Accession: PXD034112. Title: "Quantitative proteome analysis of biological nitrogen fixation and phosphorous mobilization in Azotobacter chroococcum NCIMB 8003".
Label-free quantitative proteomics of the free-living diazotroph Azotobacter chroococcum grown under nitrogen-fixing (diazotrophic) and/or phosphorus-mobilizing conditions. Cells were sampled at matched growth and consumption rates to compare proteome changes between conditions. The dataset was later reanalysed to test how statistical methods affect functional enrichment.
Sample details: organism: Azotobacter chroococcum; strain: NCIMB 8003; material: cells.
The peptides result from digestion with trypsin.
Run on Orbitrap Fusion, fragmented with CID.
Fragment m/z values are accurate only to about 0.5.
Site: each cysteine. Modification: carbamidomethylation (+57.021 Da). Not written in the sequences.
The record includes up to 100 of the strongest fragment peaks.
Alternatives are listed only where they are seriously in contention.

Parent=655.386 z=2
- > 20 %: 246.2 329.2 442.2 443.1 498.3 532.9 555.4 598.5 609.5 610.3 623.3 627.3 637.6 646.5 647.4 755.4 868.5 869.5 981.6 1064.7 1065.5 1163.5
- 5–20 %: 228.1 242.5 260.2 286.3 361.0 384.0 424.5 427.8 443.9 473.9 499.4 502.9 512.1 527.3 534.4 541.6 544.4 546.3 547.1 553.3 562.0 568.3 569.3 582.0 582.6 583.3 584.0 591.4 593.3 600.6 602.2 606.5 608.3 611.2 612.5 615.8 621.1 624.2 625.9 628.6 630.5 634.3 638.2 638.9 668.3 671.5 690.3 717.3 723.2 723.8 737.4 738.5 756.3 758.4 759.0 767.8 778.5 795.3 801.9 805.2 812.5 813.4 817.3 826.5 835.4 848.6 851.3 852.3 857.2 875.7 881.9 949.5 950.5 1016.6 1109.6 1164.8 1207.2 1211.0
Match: SLQLIKEHDVK
Posterior probability: 50%
Other contenders: SIQLIKEHDVK, probability 50%
Precursor neutral mass: 1308.757 Da
Annotation under the best match: 228.1 [y2-H2O], 246.2 [y2], 329.2 [b3], 442.2 [b4], 498.3 [y4], 499.4 [y4 M+1], 555.4 [b5], 627.3 [y5], 646.5 [p-H2O++], 737.4 [y6-H2O], 755.4 [y6], 756.3 [y6 M+1], 812.5 [b7], 813.4 [b7 M+1], 868.5 [y7], 869.5 [y7 M+1], 949.5 [b8], 981.6 [y8], 1064.7 [b9], 1065.5 [b9 M+1], 1109.6 [y9]